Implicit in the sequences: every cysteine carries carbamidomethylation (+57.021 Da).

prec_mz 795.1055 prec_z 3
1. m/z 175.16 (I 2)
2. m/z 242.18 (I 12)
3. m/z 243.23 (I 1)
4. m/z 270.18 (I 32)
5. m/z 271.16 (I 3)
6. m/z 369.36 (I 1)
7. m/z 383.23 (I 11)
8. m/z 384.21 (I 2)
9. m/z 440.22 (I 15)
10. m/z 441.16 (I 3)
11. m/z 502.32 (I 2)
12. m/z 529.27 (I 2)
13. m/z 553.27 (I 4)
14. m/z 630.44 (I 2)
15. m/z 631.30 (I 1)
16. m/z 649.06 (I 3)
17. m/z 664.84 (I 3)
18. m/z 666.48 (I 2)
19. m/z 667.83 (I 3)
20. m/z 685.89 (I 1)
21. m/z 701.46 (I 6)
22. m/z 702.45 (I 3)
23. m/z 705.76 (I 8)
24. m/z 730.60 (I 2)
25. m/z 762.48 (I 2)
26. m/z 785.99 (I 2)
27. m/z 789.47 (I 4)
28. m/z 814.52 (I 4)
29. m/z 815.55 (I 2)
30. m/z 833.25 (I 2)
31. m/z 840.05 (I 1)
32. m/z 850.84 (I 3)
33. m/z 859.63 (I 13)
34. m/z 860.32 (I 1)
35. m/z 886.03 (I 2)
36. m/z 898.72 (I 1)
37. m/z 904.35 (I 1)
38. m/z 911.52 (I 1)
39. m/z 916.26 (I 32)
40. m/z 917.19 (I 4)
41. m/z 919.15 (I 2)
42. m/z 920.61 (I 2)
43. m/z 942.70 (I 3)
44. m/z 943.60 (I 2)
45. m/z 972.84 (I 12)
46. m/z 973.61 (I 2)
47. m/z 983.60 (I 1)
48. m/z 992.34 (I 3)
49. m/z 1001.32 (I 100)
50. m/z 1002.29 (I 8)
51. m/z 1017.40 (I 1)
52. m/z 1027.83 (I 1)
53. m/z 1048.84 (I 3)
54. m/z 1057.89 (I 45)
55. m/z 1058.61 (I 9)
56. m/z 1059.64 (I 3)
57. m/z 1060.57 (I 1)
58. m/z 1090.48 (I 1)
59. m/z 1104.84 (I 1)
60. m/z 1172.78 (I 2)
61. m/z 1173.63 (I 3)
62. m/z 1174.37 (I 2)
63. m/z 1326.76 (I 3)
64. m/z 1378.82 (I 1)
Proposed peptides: {"[Formyl]-AGLLGLLEEMRDDKLAQLITR": "strong"}
Modified residues: formylation on the N-terminus; Theoretical neutral mass: 2382.2941 Da; Precursor error: +0.2 ppm; Explained intensity: 82%; Backbone bonds with an ion: 14 of 20; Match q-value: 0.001; Organism: Homo sapiens; Measured neutral mass: 2382.295 Da; Order taken from the database: A1-L3, R11-D12, L18-T20
Ions assigned: y1 = 175.16; a3 = 242.18; b3 = 270.18; b4 = 383.23; b4 13C = 384.21; b5 = 440.22; b5 13C = 441.16; y4 = 502.32; b6 = 553.27; y5 = 630.44; y5 13C = 631.30; y16+++ = 649.06; y11++ = 664.84; y17+++ = 667.83; y6 = 701.46; y6 13C = 702.45; y18+++ = 705.76; y12++ = 730.60; p-H2O+++ = 789.47; y7 = 814.52; y7 13C = 815.55; y14++ = 859.63; y15++ = 916.26; y8 = 942.70; y8 13C = 943.60; y16++ = 972.84; y17++ = 1001.32; y18-H2O++ = 1048.84; y18++ or y9 = 1057.89; b12 = 1326.76

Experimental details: The sample analysed here came from Homo sapiens. The enzyme used for digestion was trypsin. Tandem mass spectra were obtained on Orbitrap Fusion Lumos by means of HCD fragmentation. Fragment masses are of low resolution, good to about 0.5 m/z.